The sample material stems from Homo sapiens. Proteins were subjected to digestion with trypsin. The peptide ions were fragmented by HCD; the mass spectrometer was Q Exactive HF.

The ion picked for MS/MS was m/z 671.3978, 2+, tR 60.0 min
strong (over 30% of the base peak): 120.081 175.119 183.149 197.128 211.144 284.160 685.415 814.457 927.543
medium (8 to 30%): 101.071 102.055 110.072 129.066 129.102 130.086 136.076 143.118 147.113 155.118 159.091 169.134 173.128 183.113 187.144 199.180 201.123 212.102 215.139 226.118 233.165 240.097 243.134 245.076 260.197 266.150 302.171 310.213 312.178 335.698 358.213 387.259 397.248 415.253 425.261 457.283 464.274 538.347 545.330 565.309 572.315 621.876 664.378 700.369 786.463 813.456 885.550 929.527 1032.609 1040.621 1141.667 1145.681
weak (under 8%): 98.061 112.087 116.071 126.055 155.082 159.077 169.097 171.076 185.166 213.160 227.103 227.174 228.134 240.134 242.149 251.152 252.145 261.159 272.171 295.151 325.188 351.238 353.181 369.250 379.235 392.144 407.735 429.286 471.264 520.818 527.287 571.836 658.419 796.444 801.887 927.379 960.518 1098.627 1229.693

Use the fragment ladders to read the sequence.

Since the precursor at m/z 671.3978 has charge 2+, its neutral mass is 1340.781 Da.

y ladder (C-terminus first), start = water + proton (19.018):
y1 175.119: +156.101 = R
y2 312.178: +137.059 = H
y3 425.261: +113.083 = L/I
y4 538.347: +113.086 = L/I
y5 685.415: +147.068 = F
y6 814.457: +129.042 = E
y7 927.543: +113.086 = L/I
y8 1040.621: +113.078 = L/I
y9 1141.667: +101.046 = T
Beyond the last y ion, up to the whole peptide (MH+): 200.12 = a gap consistent with L/I + S, or T + V

Stepping through the b ions from the N-terminus, beginning from a proton (1.007):
b2 201.123: +200.116 = a gap consistent with L/I + S, or T + V
b3 302.171: +101.048 = T
b4 415.253: +113.082 = L/I

So far the sequence reads <gap 200.116>TLLEFLLHR, with masses in place of the unread parts. L = Leu or Ile.

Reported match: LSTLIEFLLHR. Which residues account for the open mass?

200.116 Da is LS, whose residues add up to 200.116.
Peptide mass: 1340.782 Da (calculated).

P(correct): 99%
Ion assignments:
m/z 102.055: imm E
m/z 110.072: imm H
m/z 112.087: imm R-NH3
m/z 120.081: imm F
m/z 173.128: a2+
m/z 175.119: y1+
m/z 183.113: b2-H2O+
m/z 187.144: int TL-CO
m/z 197.128: int TL-H2O
m/z 199.180: int LI-CO
m/z 201.123: b2+
m/z 215.139: int TL
m/z 227.174: int LI
m/z 233.165: int FL-CO
m/z 243.134: int IE
m/z 251.152: int LH
m/z 261.159: int FL
m/z 284.160: b3-H2O+
m/z 295.151: y2-NH3+
m/z 302.171: b3+
m/z 312.178: y2+
m/z 387.259: a4+
m/z 397.248: b4-H2O+
m/z 407.735: y6++
m/z 415.253: b4+
m/z 425.261: y3+
m/z 464.274: y7++
m/z 520.818: y8++
m/z 538.347: y4+
m/z 685.415: y5+
m/z 796.444: y6-H2O+
m/z 814.457: y6+
m/z 927.543: y7+
m/z 1040.621: y8+
m/z 1141.667: y9+